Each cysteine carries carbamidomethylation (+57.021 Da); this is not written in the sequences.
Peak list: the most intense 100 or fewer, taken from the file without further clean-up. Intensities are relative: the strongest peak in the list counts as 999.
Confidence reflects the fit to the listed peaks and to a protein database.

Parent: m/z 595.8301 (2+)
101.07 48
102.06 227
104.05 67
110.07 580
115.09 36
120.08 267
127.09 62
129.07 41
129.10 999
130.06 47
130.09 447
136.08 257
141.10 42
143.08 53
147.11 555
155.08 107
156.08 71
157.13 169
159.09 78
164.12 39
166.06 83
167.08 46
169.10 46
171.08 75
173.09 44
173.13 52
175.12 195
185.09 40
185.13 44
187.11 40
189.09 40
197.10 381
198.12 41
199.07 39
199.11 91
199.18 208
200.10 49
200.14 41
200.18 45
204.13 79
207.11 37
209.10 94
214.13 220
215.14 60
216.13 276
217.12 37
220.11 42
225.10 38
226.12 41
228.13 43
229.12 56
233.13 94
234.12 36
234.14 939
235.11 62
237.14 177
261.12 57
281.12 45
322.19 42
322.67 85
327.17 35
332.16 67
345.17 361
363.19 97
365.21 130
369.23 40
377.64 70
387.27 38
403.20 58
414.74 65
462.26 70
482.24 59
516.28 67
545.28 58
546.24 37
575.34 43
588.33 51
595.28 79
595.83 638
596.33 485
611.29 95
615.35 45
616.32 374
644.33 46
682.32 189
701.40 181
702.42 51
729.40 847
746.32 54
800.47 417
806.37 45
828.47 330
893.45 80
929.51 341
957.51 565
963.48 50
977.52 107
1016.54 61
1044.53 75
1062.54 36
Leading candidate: GRPYAALVESK
Probability: 99%
Mods: none | Molecular formula: C53H87N15O16 | Monoisotopic mass: 1189.6455 Da | Share of listed intensity explained: 68% | Bonds covered: 7 of 10 | Measured neutral mass: 1189.646 Da | Stretches of unproven order: G1-R2, P3-A5
Ions assigned: 129.10 is y1-H2O | 234.14 is y2 | 729.40 is b7 | 595.83 is parent²⁺ | 957.51 is b9 | 147.11 is y1 | 596.33 is parent²⁺+i | 130.09 is y1-NH3 | 800.47 is a8 | 197.10 is b2-NH3 | 616.32 is b6 | 345.17 is y3-H2O | 929.51 is a9 | 828.47 is b8 | 216.13 is y2-H2O | 136.08 is imm Y | 102.06 is imm E | 214.13 is b2 | 157.13 is int AL-CO | 365.21 is b7²⁺ | 977.52 is y9 | 363.19 is y3 | 233.13 is int PY-CO | 1044.53 is b10 | 462.26 is y4 | 332.16 is int PYA | 516.28 is int PYAAL | 414.74 is b8²⁺ | 235.11 is int YA | 545.28 is b5 | 261.12 is int PY | 229.12 is int VE | 143.08 is int AA | 588.33 is a6 | 615.35 is int PYAALV | 185.13 is int AL | 575.34 is y5 | 217.12 is y2-NH3 | 207.11 is int YA-CO | 115.09 is int AA-CO

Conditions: Digest: trypsin. Measured on Q Exactive. Processing: isotope clusters collapsed and converted to charge 1; other peaks left as measured.